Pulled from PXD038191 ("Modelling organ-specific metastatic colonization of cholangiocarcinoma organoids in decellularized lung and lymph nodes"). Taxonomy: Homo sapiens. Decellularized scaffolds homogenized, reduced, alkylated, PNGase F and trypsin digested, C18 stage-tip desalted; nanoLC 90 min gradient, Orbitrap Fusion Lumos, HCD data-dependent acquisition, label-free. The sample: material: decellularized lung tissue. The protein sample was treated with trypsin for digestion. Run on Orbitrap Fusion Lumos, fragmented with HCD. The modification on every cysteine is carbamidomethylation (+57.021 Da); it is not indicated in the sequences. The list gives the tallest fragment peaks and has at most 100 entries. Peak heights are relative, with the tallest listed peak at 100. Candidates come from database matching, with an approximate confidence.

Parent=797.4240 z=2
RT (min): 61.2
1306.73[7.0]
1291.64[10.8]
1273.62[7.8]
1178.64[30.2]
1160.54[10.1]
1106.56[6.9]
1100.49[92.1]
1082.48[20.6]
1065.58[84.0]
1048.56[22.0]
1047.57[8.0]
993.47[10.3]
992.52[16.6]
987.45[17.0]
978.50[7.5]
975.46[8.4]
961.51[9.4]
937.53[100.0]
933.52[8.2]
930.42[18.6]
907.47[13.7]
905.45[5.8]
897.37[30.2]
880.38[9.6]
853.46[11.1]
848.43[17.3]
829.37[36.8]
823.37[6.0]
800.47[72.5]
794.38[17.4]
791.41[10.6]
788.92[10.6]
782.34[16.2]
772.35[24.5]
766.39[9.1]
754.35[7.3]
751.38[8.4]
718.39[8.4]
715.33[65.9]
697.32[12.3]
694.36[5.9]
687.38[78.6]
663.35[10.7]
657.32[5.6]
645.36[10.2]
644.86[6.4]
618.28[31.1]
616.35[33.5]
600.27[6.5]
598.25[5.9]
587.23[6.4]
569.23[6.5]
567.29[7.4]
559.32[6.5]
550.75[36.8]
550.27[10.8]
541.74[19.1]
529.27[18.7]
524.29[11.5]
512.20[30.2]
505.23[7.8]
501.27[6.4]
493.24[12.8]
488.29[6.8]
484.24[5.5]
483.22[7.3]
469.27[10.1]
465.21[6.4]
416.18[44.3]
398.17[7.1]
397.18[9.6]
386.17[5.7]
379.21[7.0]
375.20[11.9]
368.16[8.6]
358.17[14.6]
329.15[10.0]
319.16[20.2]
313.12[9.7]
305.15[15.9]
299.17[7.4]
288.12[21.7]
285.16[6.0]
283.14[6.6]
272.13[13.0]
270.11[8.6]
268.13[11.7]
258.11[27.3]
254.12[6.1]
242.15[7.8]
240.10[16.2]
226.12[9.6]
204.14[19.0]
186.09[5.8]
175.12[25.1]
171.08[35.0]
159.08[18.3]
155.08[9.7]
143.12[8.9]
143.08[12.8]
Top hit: SAEQIQHLAGAIAER (confidence 0.99)
Modifications: none | Formula: C67H112N22O23 | Monoisotopic mass: 1592.8271 Da | Precursor error: +4.0 ppm | Matched intensity: 45% | Bond coverage: 12 of 14 | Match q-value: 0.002 | Protein: Laminin subunit beta-2 (LAMB2, P55268) | Protein's organism: Homo sapiens | Neutral mass: 1592.833 Da | Residues whose order the peaks leave open: S1-A2, A13-E14
Assignments: y9 = 937.53, y10 = 1065.58, y7 = 687.38, y8 = 800.47, b4 = 416.18, y6 = 616.35, int(EQ) = 258.11, y1 = 175.12, y10-NH3 = 1048.56, b3 = 288.12, b5 = 529.27, b2 = 159.08, b7 = 794.38, int(EQ-H2O) = 240.10, y3-NH3 = 358.17, b8 = 907.47, y3 = 375.20, y10-H2O^2 = 524.29, parent-NH3^2 = 788.92, y12-NH3^2 = 645.36, y9^2 = 469.27, int(AEQ) = 329.15, a7 = 766.39, b3-H2O = 270.11, y13^2 = 718.39, y10-H2O = 1047.57, int(QI) = 242.15, b9 = 978.50, b4-H2O = 398.17, int(IQH) = 379.21, y12 = 1306.73, b11 = 1106.56, y4 = 488.29, y5 = 559.32, a5 = 501.27, y12-H2O^2 = 644.86, b6 = 657.32